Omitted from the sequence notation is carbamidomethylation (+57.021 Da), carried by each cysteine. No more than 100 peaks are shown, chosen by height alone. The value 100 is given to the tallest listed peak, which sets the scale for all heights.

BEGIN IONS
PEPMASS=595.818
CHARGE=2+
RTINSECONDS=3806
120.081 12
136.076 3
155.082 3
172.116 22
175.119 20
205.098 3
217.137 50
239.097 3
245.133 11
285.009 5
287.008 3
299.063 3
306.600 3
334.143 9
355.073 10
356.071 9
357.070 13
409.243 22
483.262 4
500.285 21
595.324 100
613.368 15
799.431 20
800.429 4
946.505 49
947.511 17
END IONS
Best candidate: MIFGELPLDR - 99%
Calculated mass: 1189.6165 Da
Intensity explained: 54%
Neutral mass: 1189.621 Da
Stretches of unproven order: M1-I2, G4-E5, P7-D9
Annotation: 120.081 (Imm-F), 175.119 (y1), 205.098 (FG internal), 217.137 (a2), 245.133 (b2), 334.143 (FGE internal), 483.262 (y4-NH3), 500.285 (y4), 613.368 (y5), 799.431 (y7), 800.429 (y7 isotope), 946.505 (y8), 947.511 (y8 isotope)

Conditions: Sample organism: Brucella abortus. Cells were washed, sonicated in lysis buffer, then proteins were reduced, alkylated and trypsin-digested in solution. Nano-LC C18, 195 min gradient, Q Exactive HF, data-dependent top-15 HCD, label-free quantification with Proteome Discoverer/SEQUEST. Sample conditions: strain: 104-M; material: cells. For digestion, trypsin was used.